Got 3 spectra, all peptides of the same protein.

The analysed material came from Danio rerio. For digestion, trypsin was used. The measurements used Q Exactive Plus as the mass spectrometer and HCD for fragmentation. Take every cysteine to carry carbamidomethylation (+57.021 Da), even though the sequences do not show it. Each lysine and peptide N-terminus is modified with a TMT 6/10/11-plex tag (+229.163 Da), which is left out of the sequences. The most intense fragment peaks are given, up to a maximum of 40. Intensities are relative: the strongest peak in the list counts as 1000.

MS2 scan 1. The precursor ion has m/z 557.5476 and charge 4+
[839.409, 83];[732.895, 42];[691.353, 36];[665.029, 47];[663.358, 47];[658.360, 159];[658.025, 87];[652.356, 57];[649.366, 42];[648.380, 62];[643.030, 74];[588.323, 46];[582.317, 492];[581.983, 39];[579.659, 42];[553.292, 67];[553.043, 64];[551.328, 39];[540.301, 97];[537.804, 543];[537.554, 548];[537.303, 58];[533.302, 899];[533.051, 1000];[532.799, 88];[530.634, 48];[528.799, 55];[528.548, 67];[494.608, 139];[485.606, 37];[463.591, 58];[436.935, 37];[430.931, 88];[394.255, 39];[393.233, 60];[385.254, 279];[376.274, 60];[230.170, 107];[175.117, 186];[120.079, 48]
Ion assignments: imm. F 120.08, y1 175.12, cleaved tag 230.17, y3 385.25, b1 393.23, y9^3 463.59, b8^3 494.61, parent-H3PO4^4 533.05, parent-H3PO4^4 iso1 533.30, b2 540.30, y5-H3PO4 551.33, parent-H2O^4 553.04, parent-NH3^4 553.29, y6-H3PO4 648.38, b7^2 663.36, b8-NH3^2 732.90, b5 839.41
Possible peptides:
1) YFPSDKERPPS(+79.97)PLR, probability 0.98

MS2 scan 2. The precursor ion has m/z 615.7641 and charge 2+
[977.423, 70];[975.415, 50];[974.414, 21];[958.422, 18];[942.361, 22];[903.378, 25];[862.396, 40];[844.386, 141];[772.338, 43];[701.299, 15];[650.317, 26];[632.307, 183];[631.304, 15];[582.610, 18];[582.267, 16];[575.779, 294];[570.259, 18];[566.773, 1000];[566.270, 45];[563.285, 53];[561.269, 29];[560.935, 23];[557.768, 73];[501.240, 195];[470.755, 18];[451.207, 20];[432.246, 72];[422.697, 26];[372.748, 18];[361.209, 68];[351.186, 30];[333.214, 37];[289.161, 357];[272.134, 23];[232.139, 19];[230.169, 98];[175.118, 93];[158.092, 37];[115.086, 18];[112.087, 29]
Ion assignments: imm. R-NH3 112.09, y1-NH3 158.09, y1 175.12, cleaved tag 230.17, y2 232.14, y3-NH3 272.13, y3 289.16, a1 333.21, b1 361.21, b2 432.25, y5 501.24, b3 563.29, parent-H3PO4^2 566.77, y6-H3PO4 570.26, b4-H3PO4 632.31, y7-H3PO4 701.30, y8-H3PO4 772.34, b6-H3PO4 844.39, b6 942.36, b8-H3PO4 958.42
Possible peptides:
1) MAMS(+79.97)PDGGR, probability 0.99

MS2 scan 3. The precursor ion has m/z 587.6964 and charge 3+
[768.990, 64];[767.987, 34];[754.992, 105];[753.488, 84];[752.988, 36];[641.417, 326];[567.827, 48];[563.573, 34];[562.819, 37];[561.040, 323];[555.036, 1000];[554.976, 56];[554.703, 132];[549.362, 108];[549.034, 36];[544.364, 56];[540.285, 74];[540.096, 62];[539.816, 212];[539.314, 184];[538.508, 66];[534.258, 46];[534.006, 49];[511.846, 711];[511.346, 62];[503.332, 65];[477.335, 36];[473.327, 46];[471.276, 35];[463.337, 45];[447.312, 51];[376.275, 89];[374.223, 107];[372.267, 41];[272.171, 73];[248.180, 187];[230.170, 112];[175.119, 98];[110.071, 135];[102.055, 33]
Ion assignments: cleaved tag 230.17, b2^2 372.27, y1 376.28, y2 447.31, b4^2 477.34, b5-H3PO4^2 511.85, y3 544.36, parent-H3PO4^3 555.04, y4 641.42
Possible peptides:
1) KRPLS(+79.97)PPAK, probability 0.99

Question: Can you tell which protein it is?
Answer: Zinc finger CCCH domain-containing protein 18 (zc3h18, Q1LUE5).

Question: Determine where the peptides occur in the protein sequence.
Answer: YFPSDKERPPSPLR (1021-1034), MAMSPDGGR (1037-1045), KRPLSPPAK (1077-1085).

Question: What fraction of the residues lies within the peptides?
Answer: Of 1148 residues, they cover 32 (3%).